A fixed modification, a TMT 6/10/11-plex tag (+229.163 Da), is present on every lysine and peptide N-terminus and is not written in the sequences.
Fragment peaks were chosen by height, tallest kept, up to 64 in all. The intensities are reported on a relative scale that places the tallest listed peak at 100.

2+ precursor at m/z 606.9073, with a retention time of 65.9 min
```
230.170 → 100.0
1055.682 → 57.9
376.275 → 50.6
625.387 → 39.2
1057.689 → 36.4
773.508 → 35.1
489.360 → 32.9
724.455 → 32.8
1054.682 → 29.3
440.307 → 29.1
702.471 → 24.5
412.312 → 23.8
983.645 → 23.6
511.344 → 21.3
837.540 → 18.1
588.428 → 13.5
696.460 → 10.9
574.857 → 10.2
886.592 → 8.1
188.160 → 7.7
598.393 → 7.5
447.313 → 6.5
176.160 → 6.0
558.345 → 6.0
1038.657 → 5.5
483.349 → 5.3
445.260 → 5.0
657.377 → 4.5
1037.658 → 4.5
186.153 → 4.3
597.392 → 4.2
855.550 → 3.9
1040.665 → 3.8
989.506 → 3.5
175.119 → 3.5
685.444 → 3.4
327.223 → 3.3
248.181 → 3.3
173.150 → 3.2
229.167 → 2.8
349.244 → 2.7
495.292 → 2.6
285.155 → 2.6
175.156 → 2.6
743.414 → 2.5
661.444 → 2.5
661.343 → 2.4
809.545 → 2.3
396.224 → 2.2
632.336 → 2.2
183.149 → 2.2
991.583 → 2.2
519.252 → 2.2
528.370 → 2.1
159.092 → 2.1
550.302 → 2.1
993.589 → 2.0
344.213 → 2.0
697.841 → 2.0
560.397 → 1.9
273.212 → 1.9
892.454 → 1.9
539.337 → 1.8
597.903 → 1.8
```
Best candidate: PIANVIK
Conf.: 0.85
Mods: only the fixed ones; Precursor error: -0.6 ppm; Matched intensity: 63%; Precursor neutral mass: 1211.800 Da; Residues the ladder does not order: none
Explained peaks:
y1: 376.275
y2: 489.360
y3: 588.428
y4: 702.471
y5: 773.508
y6: 886.592
b1: 327.223
b2: 440.307
b3: 511.344
b4: 625.387
b5: 724.455
b6: 837.540
y4-NH3: 685.444
a2: 412.312
a3: 483.349
a4: 597.392
a5: 696.460
a6: 809.545
precursor-H2O^2: 597.903
precursor-NH3^2: 598.393
int. ANV: 285.155
tag ion: 230.170

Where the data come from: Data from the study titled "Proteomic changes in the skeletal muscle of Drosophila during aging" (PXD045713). The sample was prepared from Drosophila melanogaster. Experimental condition: run type: fraction series; strain: w1118; material: thorax (skeletal muscle), male; mixed conditions: age 1 week and 8 weeks; fraction: 9. enzyme=trypsin. Which instrument and fragmentation? Orbitrap Fusion and HCD.